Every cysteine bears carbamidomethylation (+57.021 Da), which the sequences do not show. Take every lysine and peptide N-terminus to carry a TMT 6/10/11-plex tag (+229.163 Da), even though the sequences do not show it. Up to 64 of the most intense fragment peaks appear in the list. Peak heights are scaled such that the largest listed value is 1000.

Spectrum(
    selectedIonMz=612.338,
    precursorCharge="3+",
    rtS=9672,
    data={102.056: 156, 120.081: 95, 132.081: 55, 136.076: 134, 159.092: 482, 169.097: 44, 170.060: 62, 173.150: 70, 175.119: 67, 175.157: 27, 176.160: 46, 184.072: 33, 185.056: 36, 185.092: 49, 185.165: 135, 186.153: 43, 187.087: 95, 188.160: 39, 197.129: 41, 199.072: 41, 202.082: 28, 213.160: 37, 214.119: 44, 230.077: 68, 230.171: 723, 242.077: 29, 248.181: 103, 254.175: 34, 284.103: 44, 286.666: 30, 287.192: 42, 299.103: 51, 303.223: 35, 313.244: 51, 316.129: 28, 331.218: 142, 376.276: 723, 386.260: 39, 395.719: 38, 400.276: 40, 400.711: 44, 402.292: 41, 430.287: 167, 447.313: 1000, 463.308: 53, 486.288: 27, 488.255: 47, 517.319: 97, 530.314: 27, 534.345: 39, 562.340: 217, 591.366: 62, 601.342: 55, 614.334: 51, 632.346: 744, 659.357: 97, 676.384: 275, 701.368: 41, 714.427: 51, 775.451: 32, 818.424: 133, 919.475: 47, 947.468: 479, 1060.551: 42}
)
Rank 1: TVSDWELVNDAK
Probability: 0.99
Alternatives: none in contention
Molecular formula: C76[13C]8H133N17[15N]2O26
Monoisotopic mass: 1833.9878 Da
Matched intensity: 76%
From protein: Histidine kinase/HSP90-like ATPase domain-containing protein (EMIHUDRAFT_449776, R1D521)
Protein's organism: Emiliania huxleyi
Precursor neutral mass: 1833.992 Da
Peak annotations: imm. E (102.06) | imm. W (159.09) | LV-CO internal (185.17) | ND-CO internal (202.08) | LV internal (213.16) | VN internal (214.12) | ND internal (230.08) | cleaved tag (230.17) | a1 (303.22) | WE internal (316.13) | b1 (331.22) | y1 (376.28) | a2 (402.29) | b2 (430.29) | y2 (447.31) | b3 (517.32) | y3 (562.34) | b4-H2O (614.33) | b4 (632.35) | y4-NH3 (659.36) | y4 (676.38) | y5 (775.45) | b5 (818.42) | a6 (919.48) | b6 (947.47) | b7 (1060.55)

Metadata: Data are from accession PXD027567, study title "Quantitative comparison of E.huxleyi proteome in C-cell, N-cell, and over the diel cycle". The sample is from Emiliania huxleyi. Cleavage enzyme: trypsin. Acquired on Q Exactive HF with HCD.